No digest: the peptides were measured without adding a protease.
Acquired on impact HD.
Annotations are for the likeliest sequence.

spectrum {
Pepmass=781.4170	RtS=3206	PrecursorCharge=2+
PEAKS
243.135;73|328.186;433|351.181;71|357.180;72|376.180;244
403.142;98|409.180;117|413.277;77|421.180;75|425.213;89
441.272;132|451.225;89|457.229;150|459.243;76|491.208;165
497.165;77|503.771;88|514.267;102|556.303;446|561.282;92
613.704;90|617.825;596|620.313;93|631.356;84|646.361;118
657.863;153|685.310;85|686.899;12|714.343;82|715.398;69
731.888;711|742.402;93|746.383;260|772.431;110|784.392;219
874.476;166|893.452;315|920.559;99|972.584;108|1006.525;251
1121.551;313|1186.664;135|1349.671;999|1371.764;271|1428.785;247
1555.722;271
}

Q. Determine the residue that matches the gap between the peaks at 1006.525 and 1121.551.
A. Delta = 115.026; match: aspartate (D) (residue mass 115.027).

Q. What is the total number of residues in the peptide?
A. It has 14 residues.

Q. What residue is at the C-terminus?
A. It is aspartate (D).

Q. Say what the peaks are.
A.
| m/z | ion |
|---|---|
| 328.186 | b3 |
| 376.180 | y4 |
| 413.277 | a4 |
| 441.272 | b4 |
| 457.229 | int. LDLD |
| 491.208 | y5 |
| 503.771 | y9^2 |
| 556.303 | b5 |
| 561.282 | y10^2 |
| 617.825 | y11^2 |
| 657.863 | b11^2 |
| 731.888 | y13^2 |
| 746.383 | y7 |
| 893.452 | y8 |
| 1006.525 | y9 |
| 1121.551 | y10 |
| 1186.664 | b10 |
| 1349.671 | y12 |
| 1371.764 | b12 |
| 1428.785 | b13 |

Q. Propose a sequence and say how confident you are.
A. VLDLDLFRVDKGGD
Confidence: 0.99

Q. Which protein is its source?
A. Serine--tRNA ligase, cytoplasmic (Cadr_000010851, A0A5N4DTB6), residues 2 to 15.

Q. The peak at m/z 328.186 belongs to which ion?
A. You are looking at b3 at m/z 328.186, which corresponds to the first 3 residues (VLD), charge 1+.

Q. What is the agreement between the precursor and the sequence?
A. The m/z calculates to 781.4147, so the error is +3.0 ppm.

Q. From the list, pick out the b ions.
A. b3, b4, b5, b10, b11, b12 and b13.